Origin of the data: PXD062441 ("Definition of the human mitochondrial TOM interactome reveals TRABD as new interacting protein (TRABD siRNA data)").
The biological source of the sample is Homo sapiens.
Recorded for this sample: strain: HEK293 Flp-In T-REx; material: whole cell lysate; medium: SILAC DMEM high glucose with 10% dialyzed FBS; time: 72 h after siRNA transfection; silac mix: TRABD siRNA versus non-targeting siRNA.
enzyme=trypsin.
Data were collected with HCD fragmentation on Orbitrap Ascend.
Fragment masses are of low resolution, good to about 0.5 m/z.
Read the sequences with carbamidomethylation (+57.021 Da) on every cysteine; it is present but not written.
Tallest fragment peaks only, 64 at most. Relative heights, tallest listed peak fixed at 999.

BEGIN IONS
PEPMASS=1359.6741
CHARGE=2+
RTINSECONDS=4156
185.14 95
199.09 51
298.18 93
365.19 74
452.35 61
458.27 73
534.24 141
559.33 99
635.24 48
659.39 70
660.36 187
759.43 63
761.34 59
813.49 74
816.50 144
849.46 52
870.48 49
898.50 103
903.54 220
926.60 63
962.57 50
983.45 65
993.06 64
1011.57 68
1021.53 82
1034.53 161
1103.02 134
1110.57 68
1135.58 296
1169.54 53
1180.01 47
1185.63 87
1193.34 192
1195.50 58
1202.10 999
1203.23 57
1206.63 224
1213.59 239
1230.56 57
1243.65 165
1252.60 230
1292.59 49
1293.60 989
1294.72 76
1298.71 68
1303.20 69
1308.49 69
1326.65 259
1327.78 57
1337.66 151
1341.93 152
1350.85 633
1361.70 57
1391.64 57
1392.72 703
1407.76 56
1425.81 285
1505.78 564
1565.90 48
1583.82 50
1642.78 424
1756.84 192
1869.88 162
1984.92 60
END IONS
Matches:
- LTTPTYGDLNHLVSATMSGVTTCLR(+10) [high, 99%]
Bond coverage: 22 of 24
Fragment matches: 185.14 -> y1 | 298.18 -> b3-H2O or y2 | 458.27 -> y3 | 559.33 -> y4 | 659.39 -> b6-H2O | 660.36 -> y5 | 759.43 -> y6 | 816.50 -> y7 | 849.46 -> b8 | 903.54 -> y8 | 926.60 -> y17-H2O^2 | 962.57 -> b9 | 993.06 -> y18^2 | 1021.53 -> y19^2 | 1034.53 -> y9 | 1103.02 -> y20^2 | 1135.58 -> y10 | 1185.63 -> a11 | 1193.34 -> y22-H2O^2 | 1195.50 -> b11-H2O | 1202.10 -> y22^2 | 1206.63 -> y11 | 1213.59 -> b11 | 1243.65 -> y23-H2O^2 | 1252.60 -> y23^2 | 1293.60 -> y12 | 1294.72 -> y12 iso1 | 1298.71 -> a12 | 1303.20 -> y24^2 | 1326.65 -> b12 | 1327.78 -> b12 iso1 | 1350.85 -> p-H2O^2 | 1392.72 -> y13 | 1407.76 -> b13-H2O | 1425.81 -> b13 | 1505.78 -> y14 | 1565.90 -> b15-H2O | 1583.82 -> b15 | 1642.78 -> y15 | 1756.84 -> y16 | 1869.88 -> y17 | 1984.92 -> y18